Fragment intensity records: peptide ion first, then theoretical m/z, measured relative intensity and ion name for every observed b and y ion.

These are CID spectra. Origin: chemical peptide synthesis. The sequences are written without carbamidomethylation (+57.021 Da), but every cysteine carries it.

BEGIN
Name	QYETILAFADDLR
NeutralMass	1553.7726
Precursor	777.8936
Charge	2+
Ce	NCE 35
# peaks
288.203;0.14 "y2"
292.129;0.03 "b2"
403.230;0.09 "y3"
404.203;0.03 "y7^2"
421.172;0.08 "b3"
460.745;0.05 "y8^2"
517.287;0.02 "y9^2"
518.257;0.28 "y4"
522.219;0.05 "b4"
589.294;0.50 "y5"
635.304;0.20 "b5"
713.864;0.08 "y12^2"
736.362;1.00 "y6"
748.388;0.27 "b6"
807.400;0.78 "y7"
819.425;0.17 "b7"
920.484;0.94 "y8"
966.493;0.12 "b8"
1033.568;0.14 "y9"
1037.530;0.09 "b9"
1134.615;0.14 "y10"
1152.557;0.05 "b10"
1263.658;0.12 "y11"
1267.584;0.05 "b11"
1380.668;0.05 "b12"
END

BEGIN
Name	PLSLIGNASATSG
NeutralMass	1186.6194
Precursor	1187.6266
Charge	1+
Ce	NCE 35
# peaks
411.260;0.09 "b4"
422.188;0.06 "y5"
493.225;0.03 "y6"
524.344;0.24 "b5"
581.366;0.11 "b6"
607.268;0.09 "y7"
664.290;0.37 "y8"
695.409;0.25 "b7"
766.446;0.71 "b8"
777.374;0.28 "y9"
853.478;0.34 "b9"
890.458;0.17 "y10"
924.515;0.71 "b10"
977.490;0.28 "y11"
1025.563;0.89 "b11"
1112.595;1.00 "b12"
END

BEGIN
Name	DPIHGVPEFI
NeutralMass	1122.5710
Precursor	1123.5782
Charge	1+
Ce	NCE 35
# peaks
463.230;0.08 "b4"
505.266;0.12 "y4"
520.251;0.17 "b5"
604.334;0.02 "y5"
619.320;1.00 "b6"
661.356;0.02 "y6"
716.373;0.02 "b7"
798.414;0.32 "y7"
845.415;0.09 "b8"
911.499;0.05 "y8"
992.484;0.27 "b9"
1008.551;0.62 "y9"
END

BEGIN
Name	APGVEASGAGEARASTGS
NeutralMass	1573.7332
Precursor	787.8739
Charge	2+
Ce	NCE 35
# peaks
226.119;0.03 "b3"
264.119;0.02 "y3"
325.187;0.13 "b4"
351.151;0.02 "y4"
422.188;0.03 "y5"
454.230;0.28 "b5"
525.267;0.16 "b6"
525.744;0.06 "y12^2"
561.263;0.01 "y13^2"
577.283;0.08 "b13^2"
578.289;0.20 "y6"
612.299;0.19 "b7"
625.784;0.02 "y14^2"
649.326;0.55 "y7"
656.318;0.21 "b15^2"
669.320;0.11 "b8"
675.318;0.04 "y15^2"
703.829;0.04 "y16^2"
706.842;0.22 "b16^2"
735.353;0.29 "b17^2"
740.357;0.27 "b9"
752.355;0.84 "y17^2"
778.369;0.46 "y8"
797.379;0.02 "b10"
835.390;0.93 "y9"
906.428;0.31 "y10"
926.421;0.24 "b11"
963.449;0.93 "y11"
997.458;0.10 "b12"
1050.481;1.00 "y12"
1121.518;0.85 "y13"
1153.560;0.17 "b13"
1224.597;0.10 "b14"
1250.561;0.76 "y14"
1311.629;0.08 "b15"
1349.629;0.04 "y15"
1406.651;0.19 "y16"
END

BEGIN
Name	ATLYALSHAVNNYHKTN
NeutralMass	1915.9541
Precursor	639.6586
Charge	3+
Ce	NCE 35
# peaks
250.135;0.01 "y4^2"
286.176;0.02 "b3"
362.203;0.04 "y3"
388.688;0.04 "y6^2"
429.229;0.05 "b8^2"
445.709;0.06 "y7^2"
449.239;0.03 "b4"
464.748;0.01 "b9^2"
495.244;0.03 "y8^2"
499.262;0.12 "y4"
514.282;0.02 "b10^2"
520.277;0.03 "b5"
530.762;0.04 "y9^2"
571.304;0.05 "b11^2"
599.292;0.12 "y10^2"
628.325;0.16 "b12^2"
662.326;0.04 "y5"
699.350;0.33 "y12^2"
709.857;0.08 "b13^2"
720.393;0.02 "b7"
734.868;0.66 "y13^2"
776.369;0.07 "y6"
778.386;0.06 "b14^2"
816.400;1.00 "y14^2"
842.434;0.09 "b15^2"
857.452;0.04 "b8"
872.942;0.71 "y15^2"
890.411;0.09 "y7"
892.958;0.13 "b16^2"
923.466;0.05 "y16^2"
928.489;0.07 "b9"
989.480;0.02 "y8"
1027.557;0.04 "b10"
1060.517;0.02 "y9"
END

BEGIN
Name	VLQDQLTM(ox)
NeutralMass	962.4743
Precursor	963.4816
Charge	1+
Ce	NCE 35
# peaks
341.218;0.06 "b3"
380.185;0.05 "y3"
456.245;0.26 "b4"
508.244;0.11 "y4"
584.304;0.32 "b5"
623.271;0.15 "y5"
697.388;1.00 "b6"
751.329;0.29 "y6"
798.436;0.63 "b7"
864.413;0.05 "y7"
END

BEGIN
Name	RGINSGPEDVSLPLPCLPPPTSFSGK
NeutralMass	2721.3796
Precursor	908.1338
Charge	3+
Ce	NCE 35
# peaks
327.214;0.01 "b3"
341.685;0.02 "b7^2"
410.714;0.02 "y8^2"
438.235;0.02 "y4"
441.257;0.03 "b4"
459.240;0.12 "y9^2"
463.720;0.02 "b9^2"
513.254;0.03 "b10^2"
515.782;0.02 "y10^2"
525.267;0.03 "y5"
528.289;0.03 "b5"
556.770;0.05 "b11^2"
585.310;0.04 "b6"
595.797;0.02 "y11^2"
613.312;0.04 "b12^2"
626.314;0.02 "y6"
644.324;0.77 "y12^2"
661.839;0.17 "b13^2"
682.363;0.02 "b7"
700.866;0.05 "y13^2"
718.381;0.30 "b14^2"
723.367;0.09 "y7"
749.392;1.00 "y14^2"
766.907;0.05 "b15^2"
805.934;0.15 "y15^2"
811.406;0.07 "b8"
820.420;0.11 "y8"
846.922;0.17 "b16^2"
849.450;0.13 "y16^2"
898.984;0.28 "y17^2"
917.473;0.70 "y9"
926.433;0.09 "b9"
951.991;0.07 "b18^2"
956.498;0.04 "y18^2"
1000.517;0.05 "b19^2"
1021.019;0.02 "y19^2"
1025.501;0.15 "b10"
1030.557;0.10 "y10"
1049.043;0.07 "b20^2"
1069.546;0.04 "y20^2"
1098.056;0.06 "y21^2"
1099.567;0.04 "b21^2"
1112.533;0.12 "b11"
1143.083;0.05 "b22^2"
1190.587;0.07 "y11"
1198.594;0.02 "y23^2"
1216.618;0.10 "b23^2"
1225.617;0.68 "b12"
1287.640;0.53 "y12"
1288.644;0.45 "b25^2"
1400.724;0.03 "y13"
1435.754;0.37 "b14"
1497.777;0.19 "y14"
1805.921;0.04 "b17"
END

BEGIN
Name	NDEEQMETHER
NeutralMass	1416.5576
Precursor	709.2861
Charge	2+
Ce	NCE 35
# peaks
230.077;0.13 "b2"
304.162;0.17 "y2"
359.120;0.23 "b3"
441.220;0.40 "y3"
465.709;0.06 "y7^2"
488.162;0.19 "b4"
530.230;0.10 "y8^2"
542.268;0.85 "y4"
594.751;1.00 "y9^2"
616.221;0.15 "b5"
652.265;0.33 "y10^2"
671.311;0.81 "y5"
747.261;0.12 "b6"
802.351;1.00 "y6"
876.304;0.13 "b7"
930.410;0.79 "y7"
977.352;0.06 "b8"
1059.452;0.52 "y8"
1114.411;0.15 "b9"
1188.495;0.13 "y9"
1243.453;0.21 "b10"
END